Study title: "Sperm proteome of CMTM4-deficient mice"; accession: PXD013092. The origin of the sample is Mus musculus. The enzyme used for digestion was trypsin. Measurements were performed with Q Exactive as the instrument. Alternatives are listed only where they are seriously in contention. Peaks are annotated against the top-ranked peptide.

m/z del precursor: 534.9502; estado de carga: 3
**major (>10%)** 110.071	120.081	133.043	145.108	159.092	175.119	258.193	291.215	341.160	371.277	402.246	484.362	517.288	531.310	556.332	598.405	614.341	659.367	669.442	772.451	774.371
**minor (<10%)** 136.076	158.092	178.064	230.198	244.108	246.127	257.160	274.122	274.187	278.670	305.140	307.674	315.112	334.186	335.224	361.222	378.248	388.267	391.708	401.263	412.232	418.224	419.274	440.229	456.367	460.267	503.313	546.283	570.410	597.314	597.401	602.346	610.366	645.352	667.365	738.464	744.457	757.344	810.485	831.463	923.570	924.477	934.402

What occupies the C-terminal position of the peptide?
It is arginine (R).

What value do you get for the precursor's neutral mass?
1601.829 Da, obtained as 3 × (m/z − 1.00728).

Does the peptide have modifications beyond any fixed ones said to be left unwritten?
Yes. Present: an iTRAQ 4-plex tag on the N-terminus, carbamidomethylation on C6 and carbamidomethylation on C7.

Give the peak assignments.
y_1 175.119
y_2 274.187
y_3 460.267
y_4 517.288
y_5 614.341
y_5(2+) 307.674
y_6 774.371
y_7 934.402
b_1 258.193
b_2 371.277
b_3 484.362
b_4 598.405
b_5 669.442
y_1-NH3 158.092
y_2-NH3 257.160
y_5-NH3 597.314
y_6-NH3 757.344
a_1 230.198
a_3 456.367
a_4 570.410
internal GW 244.108
internal C[Carbamidomethyl]PG 315.112
internal PGW 341.160
internal PGWV 440.229
C(cam) immonium 133.043
W immonium 159.092
tag ion 145.108

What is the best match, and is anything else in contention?
1. [iTRAQ4plex]-ILLNAC[Carbamidomethyl]C[Carbamidomethyl]PGWVR, probability 0.99

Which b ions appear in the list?
b1, b2, b3, b4 and b5.

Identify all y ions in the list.
y1, y2, y3, y4, y5, y6 and y7.

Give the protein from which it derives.
Carbonyl reductase [NADPH] 1 (Cbr1, P48758), residues 221 to 232 (not unique: other genes encoding it, 1).

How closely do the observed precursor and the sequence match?
With a calculated m/z of 534.9504, the error comes to -0.3 ppm.